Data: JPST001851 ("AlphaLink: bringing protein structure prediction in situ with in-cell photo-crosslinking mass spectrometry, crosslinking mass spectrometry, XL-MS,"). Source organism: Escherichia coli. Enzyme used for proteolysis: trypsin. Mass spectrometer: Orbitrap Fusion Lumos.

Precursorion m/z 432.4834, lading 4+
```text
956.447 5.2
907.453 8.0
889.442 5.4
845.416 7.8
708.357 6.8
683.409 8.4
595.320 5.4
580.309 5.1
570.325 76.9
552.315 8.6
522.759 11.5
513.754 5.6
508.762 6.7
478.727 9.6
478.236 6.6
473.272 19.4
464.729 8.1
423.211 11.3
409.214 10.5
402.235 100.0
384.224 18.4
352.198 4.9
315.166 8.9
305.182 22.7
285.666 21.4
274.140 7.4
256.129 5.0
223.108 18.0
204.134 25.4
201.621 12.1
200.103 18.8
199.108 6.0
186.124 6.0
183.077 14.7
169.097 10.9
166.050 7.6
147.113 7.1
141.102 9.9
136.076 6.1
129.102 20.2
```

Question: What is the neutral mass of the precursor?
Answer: 1725.904 Da, i.e. (m/z − 1.00728) × 4.

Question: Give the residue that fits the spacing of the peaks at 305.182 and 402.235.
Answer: Gap of 97.053 observed, consistent with residue mass 97.053 for proline (P).

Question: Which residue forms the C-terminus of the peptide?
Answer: Lysine (K)

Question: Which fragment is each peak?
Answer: 129.102: y1-H2O, 136.076: immonium Y, 141.102: int PA-CO, 147.113: y1, 169.097: int PA, 183.077: b2-NH3, 186.124: y2-H2O, 199.108: int PT, 200.103: b2, 201.621: y4^2, 204.134: y2, 256.129: int PTG, 285.666: y6^2, 305.182: y3, 352.198: int LTH, 384.224: y4-H2O, 402.235: y4, 473.272: y5, 513.754: b9-H2O^2, 522.759: b9^2, 552.315: y6-H2O, 570.325: y6, 683.409: y7, 889.442: b8-H2O, 907.453: b8

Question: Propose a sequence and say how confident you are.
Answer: AQSYKDLTHLPAPTGK
Confidence: almost certain, 99%

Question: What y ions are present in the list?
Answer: y1, y2, y3, y4, y5, y6 and y7.

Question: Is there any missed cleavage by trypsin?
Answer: 1 altogether: after K5.

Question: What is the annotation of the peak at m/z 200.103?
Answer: The signal at m/z 200.103 corresponds to b2, namely the first 2 residues (AQ), charge 1+.

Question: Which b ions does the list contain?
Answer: b2, b8 and b9.